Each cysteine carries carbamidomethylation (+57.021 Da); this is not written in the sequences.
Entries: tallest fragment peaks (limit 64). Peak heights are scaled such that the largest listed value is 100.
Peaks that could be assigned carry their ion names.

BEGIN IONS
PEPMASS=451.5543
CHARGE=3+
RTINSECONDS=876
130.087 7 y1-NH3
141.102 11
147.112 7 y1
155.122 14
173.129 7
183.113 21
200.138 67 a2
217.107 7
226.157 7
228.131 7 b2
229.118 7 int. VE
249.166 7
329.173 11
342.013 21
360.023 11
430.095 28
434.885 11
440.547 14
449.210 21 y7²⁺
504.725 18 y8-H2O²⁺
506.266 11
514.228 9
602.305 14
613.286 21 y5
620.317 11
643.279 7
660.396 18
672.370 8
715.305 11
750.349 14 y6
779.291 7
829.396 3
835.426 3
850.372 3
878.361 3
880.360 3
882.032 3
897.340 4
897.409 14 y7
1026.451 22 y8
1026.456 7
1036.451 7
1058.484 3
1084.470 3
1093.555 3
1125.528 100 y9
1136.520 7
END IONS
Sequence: NIVEFHSDYTK
P(correct): 99%
Chemical formula: C61H89N15O20 | Calculated monoisotopic mass: 1351.6408 Da | Error: +0.2 ppm | Explained intensity: 49% | Bonds covered: 6 of 10 | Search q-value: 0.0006 | Measured neutral mass: 1351.641 Da | Residues the ladder does not order: N1-I2, S7-T10

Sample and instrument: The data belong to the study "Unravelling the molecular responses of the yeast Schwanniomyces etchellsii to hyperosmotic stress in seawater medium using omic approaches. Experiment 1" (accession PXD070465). Sample details: organism: Schwanniomyces etchellsii; strain: CECT 11406; material: yeast cells. Digestion protease: trypsin. The spectra were recorded on TripleTOF 6600+.